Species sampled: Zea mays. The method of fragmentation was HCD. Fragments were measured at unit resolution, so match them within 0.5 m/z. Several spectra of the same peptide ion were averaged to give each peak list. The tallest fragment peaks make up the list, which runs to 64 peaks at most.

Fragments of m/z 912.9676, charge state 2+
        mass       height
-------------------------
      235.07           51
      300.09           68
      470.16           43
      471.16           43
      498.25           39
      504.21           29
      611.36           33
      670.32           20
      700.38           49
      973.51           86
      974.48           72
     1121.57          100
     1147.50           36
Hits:
1. AYNDQLFASAANILWK (uncertain, 60%)
Explained peaks: b2 at 235.07 | y9 at 973.51